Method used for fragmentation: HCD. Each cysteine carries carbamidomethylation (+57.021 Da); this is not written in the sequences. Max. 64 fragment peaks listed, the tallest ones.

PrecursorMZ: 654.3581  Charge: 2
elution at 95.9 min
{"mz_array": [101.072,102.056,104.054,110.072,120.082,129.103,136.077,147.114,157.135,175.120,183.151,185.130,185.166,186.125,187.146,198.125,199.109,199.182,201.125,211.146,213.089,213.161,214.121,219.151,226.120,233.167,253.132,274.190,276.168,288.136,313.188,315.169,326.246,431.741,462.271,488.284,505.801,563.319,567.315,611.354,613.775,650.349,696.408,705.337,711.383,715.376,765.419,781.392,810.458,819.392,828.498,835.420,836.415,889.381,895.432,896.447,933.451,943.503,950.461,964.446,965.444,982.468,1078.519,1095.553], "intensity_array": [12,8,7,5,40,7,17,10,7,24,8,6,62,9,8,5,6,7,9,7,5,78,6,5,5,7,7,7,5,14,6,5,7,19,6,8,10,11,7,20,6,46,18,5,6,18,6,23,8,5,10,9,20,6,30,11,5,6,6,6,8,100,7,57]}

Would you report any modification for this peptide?
The answer is no.

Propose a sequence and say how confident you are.
VLISNMSTSVTR
Chance of being right: 0.99
Close rivals: none in contention

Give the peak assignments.
104.054 -> Imm-M | 175.120 -> y1+ | 185.166 -> a2+ | 201.125 -> IS internal | 213.161 -> b2+ | 276.168 -> y2+ | 315.169 -> ISN internal | 326.246 -> b3+ | 462.271 -> y4+ | 563.319 -> y5+ | 650.349 -> y6+ | 781.392 -> y7+ | 895.432 -> y8+ | 965.444 -> y9-NH3+ | 982.468 -> y9+ | 1078.519 -> y10-NH3+ | 1095.553 -> y10+

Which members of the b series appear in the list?
b2 and b3.

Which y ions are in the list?
y1, y2, y4, y5, y6, y7, y8, y9 and y10.

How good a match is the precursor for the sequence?
The expected m/z is 654.3530, making the error +7.8 ppm.

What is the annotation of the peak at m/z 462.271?
m/z 462.271 is assigned as y4+, that is, the last 4 residues (SVTR), charge 1+.